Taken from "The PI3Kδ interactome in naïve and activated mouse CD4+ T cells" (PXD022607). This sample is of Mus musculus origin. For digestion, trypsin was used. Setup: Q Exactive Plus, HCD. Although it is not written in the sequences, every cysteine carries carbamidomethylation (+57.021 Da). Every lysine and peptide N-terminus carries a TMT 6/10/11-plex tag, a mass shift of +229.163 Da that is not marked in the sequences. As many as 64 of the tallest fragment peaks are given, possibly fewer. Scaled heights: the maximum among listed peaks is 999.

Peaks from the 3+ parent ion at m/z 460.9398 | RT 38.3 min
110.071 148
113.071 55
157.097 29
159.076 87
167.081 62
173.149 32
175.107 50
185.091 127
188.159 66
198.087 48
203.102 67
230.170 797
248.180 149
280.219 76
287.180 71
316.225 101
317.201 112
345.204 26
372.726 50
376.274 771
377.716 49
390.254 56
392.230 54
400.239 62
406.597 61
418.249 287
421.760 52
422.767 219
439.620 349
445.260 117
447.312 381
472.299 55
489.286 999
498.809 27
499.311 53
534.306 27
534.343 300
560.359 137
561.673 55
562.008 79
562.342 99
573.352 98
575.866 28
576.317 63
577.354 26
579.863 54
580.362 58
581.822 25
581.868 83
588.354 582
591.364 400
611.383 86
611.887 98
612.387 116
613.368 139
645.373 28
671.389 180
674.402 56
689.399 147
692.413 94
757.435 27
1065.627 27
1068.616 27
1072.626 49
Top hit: STAVTTGSAK, 99%
Mods: only the fixed ones
Elemental formula: C53[13C]8H107N13[15N]2O20
Share of listed intensity explained: 66%
Bond coverage: 9 of 9
Protein's organism: Mus musculus
Neutral mass: 1379.798 Da
Residues whose order the peaks leave open: none
Assignments: 159.076: int. TG; 175.107: int. TT-CO; 185.091: int. TT-H2O; 203.102: int. TT; 230.170: intact tag; 287.180: y4-H2O^2+; 317.201: b1; 376.274: y1; 390.254: a2; 400.239: b2-H2O; 418.249: b2; 447.312: y2; 489.286: b3; 534.343: y3; 560.359: a4; 573.352: y4-H2O; 588.354: b4; 591.364: y4; 671.389: b5-H2O; 674.402: y5-H2O; 689.399: b5; 692.413: y5